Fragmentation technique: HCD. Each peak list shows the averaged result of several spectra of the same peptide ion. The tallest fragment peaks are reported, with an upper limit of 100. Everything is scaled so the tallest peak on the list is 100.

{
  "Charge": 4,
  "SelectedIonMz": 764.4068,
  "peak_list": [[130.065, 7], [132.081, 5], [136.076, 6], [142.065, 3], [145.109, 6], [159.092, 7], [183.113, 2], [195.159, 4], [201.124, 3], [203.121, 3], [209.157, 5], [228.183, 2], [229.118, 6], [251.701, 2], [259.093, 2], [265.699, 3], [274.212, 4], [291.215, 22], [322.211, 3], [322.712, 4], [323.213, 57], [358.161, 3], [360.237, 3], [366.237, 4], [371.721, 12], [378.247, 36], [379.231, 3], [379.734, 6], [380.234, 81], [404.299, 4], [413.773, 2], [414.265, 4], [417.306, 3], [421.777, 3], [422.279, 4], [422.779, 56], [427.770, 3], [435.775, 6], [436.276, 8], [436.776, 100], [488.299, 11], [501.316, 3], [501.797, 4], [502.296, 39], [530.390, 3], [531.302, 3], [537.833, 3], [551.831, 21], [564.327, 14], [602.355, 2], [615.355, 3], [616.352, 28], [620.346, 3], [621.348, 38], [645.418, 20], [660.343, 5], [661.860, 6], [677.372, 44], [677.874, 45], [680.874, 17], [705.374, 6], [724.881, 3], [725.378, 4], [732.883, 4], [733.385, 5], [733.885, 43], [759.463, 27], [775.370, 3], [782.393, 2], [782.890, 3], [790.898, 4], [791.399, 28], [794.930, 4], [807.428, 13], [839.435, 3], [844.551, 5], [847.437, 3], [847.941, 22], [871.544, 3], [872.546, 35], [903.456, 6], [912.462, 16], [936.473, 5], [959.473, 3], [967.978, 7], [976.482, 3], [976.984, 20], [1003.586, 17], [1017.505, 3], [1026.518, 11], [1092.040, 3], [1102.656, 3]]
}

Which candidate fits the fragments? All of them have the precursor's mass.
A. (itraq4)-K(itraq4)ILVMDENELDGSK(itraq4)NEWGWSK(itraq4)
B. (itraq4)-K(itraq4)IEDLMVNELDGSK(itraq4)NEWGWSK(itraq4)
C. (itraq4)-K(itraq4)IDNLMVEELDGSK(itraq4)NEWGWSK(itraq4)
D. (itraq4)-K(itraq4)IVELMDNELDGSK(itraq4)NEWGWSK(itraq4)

(itraq4)-K(itraq4)IDNLMVEELDGSK(itraq4)NEWGWSK(itraq4), choice C.

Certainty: 0.99
Fragment ions: 145.109: whole tag; 159.092: W immonium; 201.124: int ID-CO; 209.157: b1++; 229.118: int ID; 259.093: int EE; 265.699: b2++; 291.215: y1; 323.213: b3++; 358.161: int VEE; 360.237: y2-H2O; 371.721: b4-NH3++; 378.247: y2; 380.234: b4++; 417.306: b1; 427.770: b5-H2O++; 436.776: b5++; 502.296: b6++; 530.390: b2; 531.302: int GSK(itraq4)N; 551.831: b7++; 564.327: y3; 616.352: b8++; 621.348: y4; 645.418: b3; 661.860: y8++; 680.874: b9++; 705.374: y9++; 724.881: y10-H2O++; 725.378: y10-NH3++; 733.885: y10++; 759.463: b4; 782.393: y11-H2O++; 782.890: y11-NH3++; 791.399: y11++; 794.930: b11++; 807.428: y5; 839.435: y12-NH3++; 844.551: a5; 847.941: y12++; 872.546: b5; 903.456: y13-H2O++; 912.462: y13++; 936.473: y6; 967.978: y14-H2O++; 976.984: y14++; 1003.586: b6; 1017.505: y15-H2O++; 1026.518: y15++; 1092.040: y16++; 1102.656: b7